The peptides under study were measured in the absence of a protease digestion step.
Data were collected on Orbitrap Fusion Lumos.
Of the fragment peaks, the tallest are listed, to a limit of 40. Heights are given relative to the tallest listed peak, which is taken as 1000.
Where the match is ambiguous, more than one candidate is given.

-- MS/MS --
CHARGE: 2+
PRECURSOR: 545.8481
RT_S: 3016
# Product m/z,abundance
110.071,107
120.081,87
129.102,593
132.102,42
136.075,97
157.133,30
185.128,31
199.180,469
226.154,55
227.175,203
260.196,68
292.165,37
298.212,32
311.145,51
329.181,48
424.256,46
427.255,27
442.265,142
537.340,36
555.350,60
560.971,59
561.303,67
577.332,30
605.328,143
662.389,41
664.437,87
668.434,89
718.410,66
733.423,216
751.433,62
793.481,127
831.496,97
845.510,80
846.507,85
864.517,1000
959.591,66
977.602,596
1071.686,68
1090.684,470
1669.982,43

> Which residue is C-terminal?
Leucine or isoleucine, symbol L/I.

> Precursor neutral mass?
M = (m/z − 1.00728) × 2 = 1089.682 Da.

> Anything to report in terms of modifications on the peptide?
No.

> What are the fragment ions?
- 132.102: y1 +I
- 260.196: y2 +K
- 664.437: y5 +KIY
- 793.481: y6 +E
- 864.517: y7 +A
- 977.602: y8 +L
- 227.175: b2 +LL
- 298.212: b3 +A
- 427.255: b4 +E
- 555.350: b5 +K
- 668.434: b6 +I
- 831.496: b7 +Y
- 959.591: b8 +K
- 846.507: y7-H2O
- 199.180: a2
- 1090.684: p
- 157.133: internal LA-CO
- 185.128: internal LA
- 292.165: internal YK
- 329.181: internal AEK
- 442.265: internal LAEK
- 136.075: imm(Y)

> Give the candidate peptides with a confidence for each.
LLAEKIYKI - 0.99

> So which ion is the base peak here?
At m/z 864.517 the ion is y7, which denotes the last 7 residues (AEKIYKI), charge 1+.